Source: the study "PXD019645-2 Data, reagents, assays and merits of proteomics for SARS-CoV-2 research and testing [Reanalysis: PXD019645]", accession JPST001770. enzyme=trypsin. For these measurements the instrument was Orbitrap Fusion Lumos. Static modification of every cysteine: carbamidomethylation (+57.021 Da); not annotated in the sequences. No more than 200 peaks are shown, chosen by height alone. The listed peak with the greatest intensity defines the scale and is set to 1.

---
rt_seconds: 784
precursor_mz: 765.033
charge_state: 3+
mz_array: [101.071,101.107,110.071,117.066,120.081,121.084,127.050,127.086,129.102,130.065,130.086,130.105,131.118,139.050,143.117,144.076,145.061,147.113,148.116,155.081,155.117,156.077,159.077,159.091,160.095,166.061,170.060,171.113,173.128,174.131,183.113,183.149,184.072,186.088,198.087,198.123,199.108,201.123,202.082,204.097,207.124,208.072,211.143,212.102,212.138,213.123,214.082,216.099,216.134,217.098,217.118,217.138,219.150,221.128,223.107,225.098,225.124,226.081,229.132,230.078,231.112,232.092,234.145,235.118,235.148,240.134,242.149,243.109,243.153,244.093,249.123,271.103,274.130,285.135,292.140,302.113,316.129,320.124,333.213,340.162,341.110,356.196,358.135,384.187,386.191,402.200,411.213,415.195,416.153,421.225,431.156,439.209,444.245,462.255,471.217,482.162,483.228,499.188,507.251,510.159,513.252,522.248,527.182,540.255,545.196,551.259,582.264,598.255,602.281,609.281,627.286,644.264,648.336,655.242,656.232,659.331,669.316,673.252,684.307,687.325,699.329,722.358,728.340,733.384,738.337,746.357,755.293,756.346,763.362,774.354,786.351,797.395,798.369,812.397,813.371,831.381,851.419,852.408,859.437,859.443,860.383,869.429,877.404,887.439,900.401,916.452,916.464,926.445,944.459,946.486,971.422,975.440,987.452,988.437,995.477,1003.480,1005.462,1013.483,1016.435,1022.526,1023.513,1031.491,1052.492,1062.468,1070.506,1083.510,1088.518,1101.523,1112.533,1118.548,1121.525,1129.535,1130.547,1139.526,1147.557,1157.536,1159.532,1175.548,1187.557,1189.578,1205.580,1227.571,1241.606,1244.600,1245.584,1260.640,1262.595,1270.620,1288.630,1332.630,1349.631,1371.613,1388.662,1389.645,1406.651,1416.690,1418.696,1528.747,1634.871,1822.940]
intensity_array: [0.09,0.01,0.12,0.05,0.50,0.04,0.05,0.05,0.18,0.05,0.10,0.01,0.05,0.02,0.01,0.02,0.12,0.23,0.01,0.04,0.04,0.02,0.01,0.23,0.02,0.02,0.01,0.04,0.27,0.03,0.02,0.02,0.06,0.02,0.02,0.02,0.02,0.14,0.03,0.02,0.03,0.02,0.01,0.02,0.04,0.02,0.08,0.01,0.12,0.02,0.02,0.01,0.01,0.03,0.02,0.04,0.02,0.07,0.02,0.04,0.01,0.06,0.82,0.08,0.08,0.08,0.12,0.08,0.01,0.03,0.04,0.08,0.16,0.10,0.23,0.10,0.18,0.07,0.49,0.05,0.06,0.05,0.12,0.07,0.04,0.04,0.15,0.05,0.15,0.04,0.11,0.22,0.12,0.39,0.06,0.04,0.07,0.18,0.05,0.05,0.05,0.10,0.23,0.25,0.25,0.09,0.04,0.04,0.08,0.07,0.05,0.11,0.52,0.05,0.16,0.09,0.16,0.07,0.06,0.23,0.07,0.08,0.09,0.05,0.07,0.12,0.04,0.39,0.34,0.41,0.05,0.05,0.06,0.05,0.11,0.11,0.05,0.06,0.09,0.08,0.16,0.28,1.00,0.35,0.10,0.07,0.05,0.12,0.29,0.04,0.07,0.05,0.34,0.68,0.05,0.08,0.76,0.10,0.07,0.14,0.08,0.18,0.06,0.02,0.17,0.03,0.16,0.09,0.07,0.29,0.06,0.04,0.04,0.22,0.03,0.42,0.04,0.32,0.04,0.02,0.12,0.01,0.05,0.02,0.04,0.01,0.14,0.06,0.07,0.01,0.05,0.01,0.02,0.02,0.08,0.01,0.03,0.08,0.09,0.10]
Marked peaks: [(147.113, "y1"), (234.145, "y2"), (333.213, "y3"), (462.255, "y4"), (648.336, "y5"), (763.362, "y6"), (877.404, "y7"), (1005.462, "y8"), (1118.548, "y9"), (1205.580, "y10"), (1262.595, "y11"), (1349.631, "y12"), (1406.651, "y13"), (155.081, "b2"), (292.140, "b3"), (439.209, "b4"), (540.255, "b5"), (687.325, "b6"), (774.354, "b7"), (887.439, "b8"), (944.459, "b9"), (1031.491, "b10"), (1088.518, "b11"), (1175.548, "b12"), (1288.630, "b13"), (1416.690, "b14"), (129.102, "y1-H2O"), (130.086, "y1-NH3"), (216.134, "y2-H2O"), (217.118, "y2-NH3"), (444.245, "y4-H2O"), (860.383, "y7-NH3"), (987.452, "y8-H2O"), (988.437, "y8-NH3"), (1101.523, "y9-NH3"), (551.259, "y9-NH3^2"), (1187.557, "y10-H2O"), (1244.600, "y11-H2O"), (1245.584, "y11-NH3"), (274.130, "b3-H2O"), (522.248, "b5-H2O"), (669.316, "b6-H2O"), (756.346, "b7-H2O"), (869.429, "b8-H2O"), (926.445, "b9-H2O"), (1013.483, "b10-H2O"), (1070.506, "b11-H2O"), (1157.536, "b12-H2O"), (1270.620, "b13-H2O"), (127.086, "a2"), (411.213, "a4"), (659.331, "a6"), (746.357, "a7"), (859.443, "a8"), (916.464, "a9"), (1147.557, "a12"), (1260.640, "a13"), (117.066, "internal GS-CO"), (127.050, "internal GS-H2O"), (143.117, "internal LG-CO"), (145.061, "internal GS"), (171.113, "internal LG"), (173.128, "internal SL-CO"), (183.113, "internal SL-H2O"), (184.072, "internal GSG-H2O"), (201.123, "internal SL"), (202.082, "internal GSG"), (207.124, "internal PH-CO"), (214.082, "internal SGS-H2O"), (221.128, "internal FT-CO"), (230.078, "internal ND"), (231.112, "internal FT-H2O"), (232.092, "internal SGS"), (235.118, "internal PH"), (242.149, "internal LQ"), (243.109, "internal QN"), (249.123, "internal FT"), (285.135, "internal HF"), (302.113, "internal DW"), (316.129, "internal WE"), (358.135, "internal QND"), (415.195, "internal WEV"), (416.153, "internal NDW"), (431.156, "internal DWE"), (471.217, "internal LQND"), (545.196, "internal NDWE"), (101.071, "imm Q"), (101.107, "imm K"), (110.071, "imm H"), (120.081, "imm F"), (159.091, "imm W"), (121.084, "imm F isotope"), (130.105, "y1-H2O isotope"), (148.116, "y1 isotope"), (160.095, "imm W isotope"), (174.131, "internal SL-CO isotope"), (217.138, "y2-H2O isotope"), (235.148, "y2 isotope"), (243.153, "internal LQ isotope")]
Rank 1: GPHFTFSLGSGSLQNDWEVSK
Conf.: 0.99
Share of listed intensity explained: 75% | Bonds covered: 19 of 20 | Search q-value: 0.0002 | Order not fixed by the main ion series: G1-P2